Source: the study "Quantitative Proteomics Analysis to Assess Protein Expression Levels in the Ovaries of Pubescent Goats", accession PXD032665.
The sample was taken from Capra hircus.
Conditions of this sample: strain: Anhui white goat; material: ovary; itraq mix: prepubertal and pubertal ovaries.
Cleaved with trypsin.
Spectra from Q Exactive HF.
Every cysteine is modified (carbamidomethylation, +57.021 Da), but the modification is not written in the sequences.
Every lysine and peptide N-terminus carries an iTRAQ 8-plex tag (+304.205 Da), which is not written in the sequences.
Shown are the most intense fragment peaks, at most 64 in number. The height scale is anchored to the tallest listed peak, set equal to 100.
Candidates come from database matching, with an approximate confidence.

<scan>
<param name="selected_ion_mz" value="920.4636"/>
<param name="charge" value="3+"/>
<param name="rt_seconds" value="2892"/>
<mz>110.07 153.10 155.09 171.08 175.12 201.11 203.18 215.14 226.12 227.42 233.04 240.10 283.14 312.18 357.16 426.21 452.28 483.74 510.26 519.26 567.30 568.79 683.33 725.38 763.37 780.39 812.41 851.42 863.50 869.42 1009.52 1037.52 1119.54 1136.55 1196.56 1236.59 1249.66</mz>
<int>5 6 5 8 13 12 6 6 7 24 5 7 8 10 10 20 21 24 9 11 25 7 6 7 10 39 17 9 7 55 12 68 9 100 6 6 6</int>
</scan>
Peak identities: 1136.55 y9, 1037.52 b8, 869.42 b6, 780.39 y6, 567.30 b2, 452.28 b1, 812.41 b5, 175.12 y1, 1009.52 a8, 763.37 y6-NH3, 357.16 int(PMQ), 312.18 y2, 851.42 b6-H2O, 283.14 int(QPG), 725.38 b4, 226.12 int(QP), 1249.66 b10, 683.33 y5, 110.07 immonium H
Matches: {"FDTGSGPAVLTSSVPMQPGQWHR": "firm"}
Theoretical neutral mass: 2758.3804 Da | Precursor mass error: -4.1 ppm | Matched intensity: 71% | Cleavages seen: 12 of 22 | Species: Capra hircus | Residues whose order the peaks leave open: T3-G4, P7-A8, V9-L10, T11-V14, P15-Q17, G19-W21